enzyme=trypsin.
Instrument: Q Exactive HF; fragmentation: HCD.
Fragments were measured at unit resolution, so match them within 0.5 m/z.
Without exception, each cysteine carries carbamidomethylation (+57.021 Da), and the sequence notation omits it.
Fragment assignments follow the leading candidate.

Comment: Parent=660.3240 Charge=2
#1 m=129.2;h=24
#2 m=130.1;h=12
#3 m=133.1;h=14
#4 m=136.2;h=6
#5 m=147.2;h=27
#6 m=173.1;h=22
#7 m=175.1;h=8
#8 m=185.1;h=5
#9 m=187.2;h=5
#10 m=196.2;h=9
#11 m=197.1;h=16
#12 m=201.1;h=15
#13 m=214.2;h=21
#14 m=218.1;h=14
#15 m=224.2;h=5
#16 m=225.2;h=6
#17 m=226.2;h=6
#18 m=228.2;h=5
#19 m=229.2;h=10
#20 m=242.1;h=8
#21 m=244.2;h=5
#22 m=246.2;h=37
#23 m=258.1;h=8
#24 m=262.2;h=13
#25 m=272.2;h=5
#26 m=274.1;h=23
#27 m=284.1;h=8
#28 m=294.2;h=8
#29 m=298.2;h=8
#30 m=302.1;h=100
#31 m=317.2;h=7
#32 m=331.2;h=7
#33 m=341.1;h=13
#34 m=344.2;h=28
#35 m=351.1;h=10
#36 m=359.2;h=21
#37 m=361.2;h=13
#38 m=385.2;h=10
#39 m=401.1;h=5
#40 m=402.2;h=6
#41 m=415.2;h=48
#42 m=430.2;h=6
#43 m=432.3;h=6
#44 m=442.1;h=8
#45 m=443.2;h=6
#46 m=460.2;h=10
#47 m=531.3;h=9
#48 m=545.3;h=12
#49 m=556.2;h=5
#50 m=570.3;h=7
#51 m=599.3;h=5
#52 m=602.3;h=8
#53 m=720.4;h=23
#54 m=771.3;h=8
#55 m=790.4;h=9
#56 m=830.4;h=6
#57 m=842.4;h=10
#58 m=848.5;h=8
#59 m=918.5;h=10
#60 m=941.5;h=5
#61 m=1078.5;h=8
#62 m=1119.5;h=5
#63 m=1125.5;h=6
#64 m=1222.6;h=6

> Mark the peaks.
y1 +K = 147.2 | y2 +D = 262.2 | y3 +V = 361.2 | y4 +V = 460.2 | y5 +A = 531.3 | y6 +A = 602.3 | y6(2+) = 302.1 | y8 +GM = 790.4 | y10 +GA = 918.5 | y11 +C = 1078.5 | b2 +QL = 242.1 | b3 +C = 402.2 | y1-H2O = 129.2 | y2-H2O = 244.2 | y3-NH3 = 344.2 | b2-H2O = 224.2 | b2-NH3 = 225.2 | b3-NH3 = 385.2 | b4-NH3 = 442.1 | b6-NH3 = 570.3 | b8-H2O = 771.3 | b9-H2O = 842.4 | b10-H2O = 941.5 | a2 = 214.2

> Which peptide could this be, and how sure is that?
- QLCGAGMAAVVDK, very strong, 99%

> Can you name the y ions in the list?
y1, y2, y3, y4, y5, y6, y8, y10 and y11.

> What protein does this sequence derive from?
Hexokinase-1 (HK1, P19367), residues 832 to 844.

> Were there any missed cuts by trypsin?
Missed sites: 0.